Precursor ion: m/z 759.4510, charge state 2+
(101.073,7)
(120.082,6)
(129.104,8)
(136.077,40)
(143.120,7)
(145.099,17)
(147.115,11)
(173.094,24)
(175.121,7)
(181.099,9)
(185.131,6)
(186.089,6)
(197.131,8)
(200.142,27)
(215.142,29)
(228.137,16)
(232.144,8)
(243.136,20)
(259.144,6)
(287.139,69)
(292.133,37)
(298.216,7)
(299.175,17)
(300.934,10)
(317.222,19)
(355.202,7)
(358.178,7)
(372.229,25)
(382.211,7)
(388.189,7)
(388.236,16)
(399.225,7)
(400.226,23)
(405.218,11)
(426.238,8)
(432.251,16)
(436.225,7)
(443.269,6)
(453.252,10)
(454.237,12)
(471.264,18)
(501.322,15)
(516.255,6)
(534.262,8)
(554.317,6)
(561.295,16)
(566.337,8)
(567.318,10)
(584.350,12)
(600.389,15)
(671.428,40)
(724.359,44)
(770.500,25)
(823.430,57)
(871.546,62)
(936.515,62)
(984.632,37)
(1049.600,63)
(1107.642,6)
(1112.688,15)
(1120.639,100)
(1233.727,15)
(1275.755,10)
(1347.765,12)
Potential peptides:
- EIYQLTVAVIGVGR (99%)
Modifications: none; Elemental formula: C69H116N18O20; Calculated mass: 1516.8613 Da; Intensity explained: 30%; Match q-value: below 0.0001; Neutral mass: 1516.887 Da; Stretches of unproven order: E1-I2, G11-V12
Peak assignments: 101.073 Q immonium | 136.077 Y immonium | 175.121 y1 | 215.142 a2 | 232.144 y2 | 243.136 b2 | 388.189 b3-H2O | 388.236 y4 | 405.218 internal IYQ | 501.322 y5 | 516.255 b4-H2O | 534.262 b4 | 600.389 y6 | 671.428 y7 | 770.500 y8 | 871.546 y9 | 984.632 y10 | 1112.688 y11 | 1275.755 y12
Probably co-isolated: TANIALLVYEDGIK, 2+, precursor 760.43. Ions: 147.115 y1 | 173.094 b2 | 287.139 b3 | 317.222 y3 | 400.226 b4 | 432.251 y4 | 471.264 b5 | 561.295 y5 | 584.350 b6 | 724.359 y6 | 823.430 y7 | 936.515 y8 | 1049.600 y9 | 1120.639 y10 | 1233.727 y11 | 1347.765 y12

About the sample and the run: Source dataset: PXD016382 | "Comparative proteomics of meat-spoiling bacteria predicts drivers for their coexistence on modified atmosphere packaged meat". Sample conditions: material: bacterial cells; medium: meat simulation medium; time: exponential growth phase. Protease for the digest: trypsin. The fragmentation method was HCD, and the measurements were made on Q Exactive HF-X.